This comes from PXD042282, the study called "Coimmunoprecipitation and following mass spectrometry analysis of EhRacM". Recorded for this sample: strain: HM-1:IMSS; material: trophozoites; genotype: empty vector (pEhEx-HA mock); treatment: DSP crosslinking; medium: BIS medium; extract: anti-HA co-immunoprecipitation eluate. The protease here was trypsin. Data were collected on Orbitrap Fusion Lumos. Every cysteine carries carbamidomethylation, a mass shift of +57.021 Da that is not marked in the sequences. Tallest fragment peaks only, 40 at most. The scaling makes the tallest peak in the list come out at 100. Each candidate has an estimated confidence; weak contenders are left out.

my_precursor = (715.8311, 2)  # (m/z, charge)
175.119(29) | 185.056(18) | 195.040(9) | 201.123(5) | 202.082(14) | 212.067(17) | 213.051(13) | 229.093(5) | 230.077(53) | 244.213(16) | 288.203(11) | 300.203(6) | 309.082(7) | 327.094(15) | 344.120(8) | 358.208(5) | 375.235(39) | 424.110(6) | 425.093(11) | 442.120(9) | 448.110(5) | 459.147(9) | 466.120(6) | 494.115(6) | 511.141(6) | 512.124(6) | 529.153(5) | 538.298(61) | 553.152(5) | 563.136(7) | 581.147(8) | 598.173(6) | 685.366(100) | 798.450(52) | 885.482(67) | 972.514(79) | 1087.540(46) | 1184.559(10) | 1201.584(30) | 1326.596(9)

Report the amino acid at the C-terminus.
The residue is arginine (R).

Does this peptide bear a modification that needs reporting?
The answer is no.

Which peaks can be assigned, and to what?
- 175.119: y1
- 288.203: y2
- 375.235: y3
- 538.298: y4
- 685.366: y5
- 798.450: y6
- 885.482: y7
- 972.514: y8
- 1087.540: y9
- 1201.584: y10
- 230.077: b2
- 344.120: b3
- 459.147: b4
- 358.208: y3-NH3
- 1184.559: y10-NH3
- 212.067: b2-H2O
- 213.051: b2-NH3
- 327.094: b3-NH3
- 442.120: b4-NH3
- 529.153: b5-NH3
- 202.082: a2
- 201.123: SL internal
- 229.093: NN internal

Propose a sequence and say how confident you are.
1) DNNDSSLFYSLR, 99%

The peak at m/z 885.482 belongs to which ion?
m/z: 885.482 | Ion: y7 | Description: the last 7 residues (SLFYSLR), charge 1+

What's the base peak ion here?
That peak, m/z 685.366, is y5: the last 5 residues (FYSLR), charge 1+.

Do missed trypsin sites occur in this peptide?
Zero missed sites.

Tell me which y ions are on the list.
y1, y2, y3, y4, y5, y6, y7, y8, y9 and y10.